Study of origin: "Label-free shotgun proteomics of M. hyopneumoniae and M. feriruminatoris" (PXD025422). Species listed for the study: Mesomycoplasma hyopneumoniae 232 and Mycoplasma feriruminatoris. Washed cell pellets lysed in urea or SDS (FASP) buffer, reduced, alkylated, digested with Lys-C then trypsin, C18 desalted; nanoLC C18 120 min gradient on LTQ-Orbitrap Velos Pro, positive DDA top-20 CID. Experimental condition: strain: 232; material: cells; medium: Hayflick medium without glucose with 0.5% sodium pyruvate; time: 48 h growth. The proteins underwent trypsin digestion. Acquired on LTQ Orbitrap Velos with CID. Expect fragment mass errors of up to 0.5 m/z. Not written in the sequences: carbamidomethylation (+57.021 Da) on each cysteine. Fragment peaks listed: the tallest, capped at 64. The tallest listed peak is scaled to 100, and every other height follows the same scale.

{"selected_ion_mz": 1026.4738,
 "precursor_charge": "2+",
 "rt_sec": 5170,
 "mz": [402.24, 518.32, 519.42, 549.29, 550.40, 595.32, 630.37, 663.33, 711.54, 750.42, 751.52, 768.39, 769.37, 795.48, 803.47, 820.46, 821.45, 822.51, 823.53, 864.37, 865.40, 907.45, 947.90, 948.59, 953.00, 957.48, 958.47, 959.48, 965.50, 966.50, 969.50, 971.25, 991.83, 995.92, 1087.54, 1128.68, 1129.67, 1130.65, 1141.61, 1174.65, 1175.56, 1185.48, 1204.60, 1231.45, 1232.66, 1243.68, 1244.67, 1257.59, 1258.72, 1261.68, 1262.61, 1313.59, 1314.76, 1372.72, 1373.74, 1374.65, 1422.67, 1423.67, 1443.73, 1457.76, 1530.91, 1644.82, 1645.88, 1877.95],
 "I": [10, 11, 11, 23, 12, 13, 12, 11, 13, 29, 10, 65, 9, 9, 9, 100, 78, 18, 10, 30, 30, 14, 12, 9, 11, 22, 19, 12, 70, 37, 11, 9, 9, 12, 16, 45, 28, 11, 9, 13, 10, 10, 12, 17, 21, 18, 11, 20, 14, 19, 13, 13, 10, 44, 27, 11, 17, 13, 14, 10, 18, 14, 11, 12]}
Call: FFINSADEYTNSNFLNR
ID confidence: 0.99
Close rivals: none
Calculated mass: 2050.9385 Da
Cleavages seen: 12 of 16
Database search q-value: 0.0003
Source protein: Cell division protein (ftsZ, Q600P8)
Taxon: Mesomycoplasma hyopneumoniae
Order not shown by the fragments: F2-I3, N4-S5, S12-N13, L15-N16
Interpreted peaks:
y8 965.50
y9 1128.68
y11 1372.72
y8 iso1 966.50
y7 864.37
y6 750.42
y9 iso1 1129.67
y11 iso1 1373.74
y4 549.29
y10 1257.59
b9 1087.54
b8-17 907.45
y12 1443.73
y10 iso1 1258.72
y14 1644.82
b16 1877.95
y16^2+ 953.00
y14 iso1 1645.88
y5 or b6-17 663.33
y3 402.24
y6 iso1 751.52
b7 795.48